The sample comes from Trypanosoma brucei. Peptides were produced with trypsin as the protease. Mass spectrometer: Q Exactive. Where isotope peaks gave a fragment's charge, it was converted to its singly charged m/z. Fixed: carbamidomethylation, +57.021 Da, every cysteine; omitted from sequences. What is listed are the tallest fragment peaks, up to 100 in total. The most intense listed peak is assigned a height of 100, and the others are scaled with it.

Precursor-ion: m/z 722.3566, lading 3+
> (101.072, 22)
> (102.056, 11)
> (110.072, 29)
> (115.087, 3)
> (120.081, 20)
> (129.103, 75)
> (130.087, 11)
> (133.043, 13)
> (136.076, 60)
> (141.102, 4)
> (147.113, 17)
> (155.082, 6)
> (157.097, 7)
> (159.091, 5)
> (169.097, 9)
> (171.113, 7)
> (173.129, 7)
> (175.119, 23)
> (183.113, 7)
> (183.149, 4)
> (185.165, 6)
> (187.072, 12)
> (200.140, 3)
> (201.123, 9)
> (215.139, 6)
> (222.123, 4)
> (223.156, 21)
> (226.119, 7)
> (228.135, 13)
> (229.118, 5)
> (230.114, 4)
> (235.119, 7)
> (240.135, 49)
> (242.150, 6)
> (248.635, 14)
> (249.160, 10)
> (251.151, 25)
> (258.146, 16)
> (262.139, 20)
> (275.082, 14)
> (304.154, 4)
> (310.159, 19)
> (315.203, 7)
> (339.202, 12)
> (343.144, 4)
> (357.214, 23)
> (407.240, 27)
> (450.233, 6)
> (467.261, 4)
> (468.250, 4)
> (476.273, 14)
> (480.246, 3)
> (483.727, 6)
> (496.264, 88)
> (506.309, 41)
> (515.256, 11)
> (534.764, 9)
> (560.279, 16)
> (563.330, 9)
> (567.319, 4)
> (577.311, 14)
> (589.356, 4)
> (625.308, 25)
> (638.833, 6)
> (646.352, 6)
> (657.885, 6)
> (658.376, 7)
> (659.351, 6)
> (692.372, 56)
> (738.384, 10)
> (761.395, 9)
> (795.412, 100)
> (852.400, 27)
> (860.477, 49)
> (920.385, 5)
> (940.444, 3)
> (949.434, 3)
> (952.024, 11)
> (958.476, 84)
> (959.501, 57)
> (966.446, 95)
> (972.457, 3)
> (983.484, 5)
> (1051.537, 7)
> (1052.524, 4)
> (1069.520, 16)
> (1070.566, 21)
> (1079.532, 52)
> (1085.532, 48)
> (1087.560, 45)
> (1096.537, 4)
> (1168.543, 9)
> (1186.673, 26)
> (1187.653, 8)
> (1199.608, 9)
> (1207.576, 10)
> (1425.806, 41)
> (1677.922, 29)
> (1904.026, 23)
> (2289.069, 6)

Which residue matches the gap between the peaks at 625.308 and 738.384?
Taking the difference yields 113.076, in agreement with leucine or isoleucine (L/I), residue mass 113.084.

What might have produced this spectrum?
1. HLGVVGECNIQYGLEPHSR [0.99]

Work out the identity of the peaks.
101.07 immonium Q, 102.06 immonium E, 110.07 immonium H, 129.10 int GV-28, 133.04 immonium C(cam), 136.08 immonium Y, 157.10 int GV, 171.11 int LG, 175.12 y1, 187.07 int GE, 200.14 int NI-28, 223.16 a2, 228.14 int NI, 235.12 int PH, 242.15 int IQ, 248.64 y4^2, 251.15 b2, 275.08 int CN, 304.15 y5-18^2, 407.24 b4, 483.73 b9^2, 496.26 y4, 506.31 b5, 534.76 y9-18^2, 563.33 b6, 625.31 y5, 692.37 b7, 738.38 y6, 795.41 y7, 852.40 b8, 958.48 y8, 966.45 b9, 1051.54 a10, 1079.53 b10, 1199.61 y10